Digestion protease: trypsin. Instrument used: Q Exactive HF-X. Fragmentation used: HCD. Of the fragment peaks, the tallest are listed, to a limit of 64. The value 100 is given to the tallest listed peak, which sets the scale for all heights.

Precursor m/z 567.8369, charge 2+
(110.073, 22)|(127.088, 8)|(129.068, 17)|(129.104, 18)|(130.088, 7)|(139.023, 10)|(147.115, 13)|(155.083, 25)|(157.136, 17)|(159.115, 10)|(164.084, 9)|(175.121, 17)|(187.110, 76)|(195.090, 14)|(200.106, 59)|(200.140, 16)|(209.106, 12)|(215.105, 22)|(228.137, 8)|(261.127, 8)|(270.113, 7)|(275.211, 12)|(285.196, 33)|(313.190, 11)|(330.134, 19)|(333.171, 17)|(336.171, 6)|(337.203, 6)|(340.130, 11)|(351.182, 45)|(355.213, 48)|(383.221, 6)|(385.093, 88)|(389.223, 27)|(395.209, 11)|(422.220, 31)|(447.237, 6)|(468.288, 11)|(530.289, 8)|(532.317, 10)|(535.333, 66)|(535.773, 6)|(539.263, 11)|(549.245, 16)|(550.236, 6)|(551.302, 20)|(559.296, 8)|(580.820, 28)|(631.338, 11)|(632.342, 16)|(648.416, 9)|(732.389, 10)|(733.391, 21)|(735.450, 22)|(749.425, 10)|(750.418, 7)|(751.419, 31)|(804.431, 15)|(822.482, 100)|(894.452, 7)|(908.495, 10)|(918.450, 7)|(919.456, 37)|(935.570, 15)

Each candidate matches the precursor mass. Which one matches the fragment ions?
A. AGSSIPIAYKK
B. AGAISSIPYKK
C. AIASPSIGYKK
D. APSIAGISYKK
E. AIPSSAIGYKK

AGAISSIPYKK, labeled B. Matched b and y ions stand at 4 for A, 12 for B, 3 for C, 3 for D and 3 for E.

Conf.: 99%
Peaks accounted for: {"y7": 822.482, "y4": 535.333, "b3": 200.106, "a4": 285.196, "int(PYK)": 389.223, "y6": 735.450, "y1-H2O": 129.104, "b2": 129.068, "y8": 935.570, "y1": 147.115, "y2": 275.211, "b4": 313.190, "y8++": 468.288, "y10++": 532.317, "y5": 648.416, "y1-NH3": 130.088}
Likely also present: DVDATTFAHR (2+), giving y1 175.121, b2 215.105, b3 330.134, y3 383.221, y4 530.289, y5 631.338, y6 732.389, y8 918.450